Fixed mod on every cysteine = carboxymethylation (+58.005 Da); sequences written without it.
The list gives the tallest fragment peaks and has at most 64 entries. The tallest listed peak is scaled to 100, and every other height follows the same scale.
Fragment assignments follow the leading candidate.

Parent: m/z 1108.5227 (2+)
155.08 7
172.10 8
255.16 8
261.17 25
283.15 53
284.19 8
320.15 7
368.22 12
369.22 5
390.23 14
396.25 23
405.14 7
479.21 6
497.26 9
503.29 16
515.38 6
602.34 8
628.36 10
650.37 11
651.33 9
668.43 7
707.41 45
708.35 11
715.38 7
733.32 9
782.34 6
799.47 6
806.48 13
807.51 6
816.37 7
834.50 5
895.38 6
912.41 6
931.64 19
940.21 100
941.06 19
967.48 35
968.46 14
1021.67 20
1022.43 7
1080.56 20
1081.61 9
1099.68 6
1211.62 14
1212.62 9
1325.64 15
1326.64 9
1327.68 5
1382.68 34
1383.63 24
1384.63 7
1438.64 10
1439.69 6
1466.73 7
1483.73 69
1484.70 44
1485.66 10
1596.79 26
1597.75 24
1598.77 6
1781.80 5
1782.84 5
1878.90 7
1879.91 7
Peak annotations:
- y3 +GGK, 261.17
- y4 +E, 390.23
- y5 +L, 503.29
- y6 +F, 650.37
- y7 +G, 707.41
- y8 +V, 806.48
- y9 +C, 967.48
- y10 +I, 1080.56
- y11 +M, 1211.62
- y12 +N, 1325.64
- y13 +G, 1382.68
- y14 +T, 1483.73
- y15 +I, 1596.79
- y17 +GQ, 1781.80
- y18 +P, 1878.90
- y18++, 940.21
- y19++ +Y, 1021.67
- b7, 733.32
- b8 +T, 834.50
- y14-NH3, 1466.73
- b3-H2O, 320.15
- b6-H2O, 602.34
- b7-H2O, 715.38
- b8-H2O, 816.37
- precursor-H2O++, 1099.68
- y7 M+1, 708.35
- y8 M+1, 807.51
- y9 M+1, 968.46
- y10 M+1, 1081.61
- y11 M+1, 1212.62
- y12 M+1, 1326.64
- y13 M+1, 1383.63
- y14 M+1, 1484.70
- y15 M+1, 1597.75
- y17 M+1, 1782.84
- y18 M+1, 1879.91
Candidate sequences:
  SSYPGQITGNMICVGFLEGGK	very high, 99%
Cleavages seen: 16 of 20
Source protein: Trypsin (P00761)

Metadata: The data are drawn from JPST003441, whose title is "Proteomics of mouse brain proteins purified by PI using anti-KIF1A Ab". The sample was obtained from Mus musculus. Recorded for this sample: material: brain; treatment: pull-down with anti-KIF1A antibody. The protease used was trypsin. Acquired on Orbitrap Fusion Lumos with HCD. Fragment masses are of low resolution, good to about 0.5 m/z.